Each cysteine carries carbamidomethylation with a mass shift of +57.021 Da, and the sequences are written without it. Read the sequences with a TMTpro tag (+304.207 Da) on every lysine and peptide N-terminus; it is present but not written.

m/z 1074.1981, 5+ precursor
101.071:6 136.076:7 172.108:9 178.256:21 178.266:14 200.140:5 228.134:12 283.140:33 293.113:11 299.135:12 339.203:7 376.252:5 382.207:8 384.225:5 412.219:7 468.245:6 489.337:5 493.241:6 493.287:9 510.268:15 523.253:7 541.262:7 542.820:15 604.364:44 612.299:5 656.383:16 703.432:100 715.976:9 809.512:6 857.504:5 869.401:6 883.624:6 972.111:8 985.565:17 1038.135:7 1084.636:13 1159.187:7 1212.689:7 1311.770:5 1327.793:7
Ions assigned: 101.071 immonium Q | 136.076 immonium Y | 200.140 int. QV-CO | 228.134 int. QV | 283.140 int. PGQ | 293.113 int. YE | 299.135 int. PSN | 339.203 int. LQP | 376.252 b1 | 382.207 int. VPGQ | 412.219 int. PSNL | 468.245 int. ELQP | 489.337 b2 | 510.268 int. PGQVQ | 541.262 int. PSNLE | 604.364 b3 | 612.299 int. PSNLEA | 703.432 b4 | 715.976 y4^2 | 857.504 b6 | 883.624 y2 | 972.111 y10^2 | 985.565 b7 | 1084.636 b8 | 1212.689 b9 | 1311.770 b10 | 1327.793 y16^2
Assignment: AIDVPGQVQVYELQPSNLEAEQPLQEIMGAVVADKDKK
Probability correct: 0.90
Also possible: none
PTMs: only the fixed ones
Theoretical neutral mass: 5365.9590 Da
Precursor mass error: -0.9 ppm
Matched intensity: 74%
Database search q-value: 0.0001
Organism: Mus musculus
Neutral mass: 5365.954 Da

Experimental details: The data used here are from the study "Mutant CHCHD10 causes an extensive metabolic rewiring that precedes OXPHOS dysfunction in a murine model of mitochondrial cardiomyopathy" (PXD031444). Derived from Mus musculus. Experimental condition: material: heart. The protease used was trypsin. Fragmentation by HCD; spectra measured on Orbitrap Fusion Lumos.